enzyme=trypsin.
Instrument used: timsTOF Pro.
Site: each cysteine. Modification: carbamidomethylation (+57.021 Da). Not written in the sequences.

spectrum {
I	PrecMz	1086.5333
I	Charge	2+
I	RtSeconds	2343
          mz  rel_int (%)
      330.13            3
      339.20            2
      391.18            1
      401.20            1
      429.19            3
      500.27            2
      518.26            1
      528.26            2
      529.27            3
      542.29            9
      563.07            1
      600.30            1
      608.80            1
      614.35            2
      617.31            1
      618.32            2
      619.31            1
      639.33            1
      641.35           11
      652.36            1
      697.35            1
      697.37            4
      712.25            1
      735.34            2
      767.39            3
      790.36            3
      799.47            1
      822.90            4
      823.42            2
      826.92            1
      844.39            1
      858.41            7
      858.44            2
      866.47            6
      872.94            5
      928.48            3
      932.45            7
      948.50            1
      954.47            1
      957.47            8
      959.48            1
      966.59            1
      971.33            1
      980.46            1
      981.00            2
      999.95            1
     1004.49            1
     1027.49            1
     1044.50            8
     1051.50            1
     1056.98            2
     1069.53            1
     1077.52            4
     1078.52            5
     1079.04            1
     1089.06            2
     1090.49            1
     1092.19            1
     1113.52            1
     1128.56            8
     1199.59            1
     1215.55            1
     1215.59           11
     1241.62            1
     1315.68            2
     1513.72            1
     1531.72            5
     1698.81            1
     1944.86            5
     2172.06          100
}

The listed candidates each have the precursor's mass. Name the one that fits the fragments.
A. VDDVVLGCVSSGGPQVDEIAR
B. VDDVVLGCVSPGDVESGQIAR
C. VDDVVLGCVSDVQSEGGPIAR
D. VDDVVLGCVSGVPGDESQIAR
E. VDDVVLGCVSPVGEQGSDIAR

(E)

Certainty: very high, 99%
Ions assigned: 330.13 b3; 401.20 a4; 429.19 b4; 500.27 a5; 528.26 b5; 600.30 y6-H2O; 618.32 y6; 641.35 b6; 822.90 y16++; 858.41 b8; 932.45 y9; 957.47 b9; 1044.50 b10; 1077.52 precursor-H2O++; 1128.56 y11; 1215.59 y12; 1513.72 y15-H2O; 1531.72 y15; 1698.81 b17; 2172.06 precursor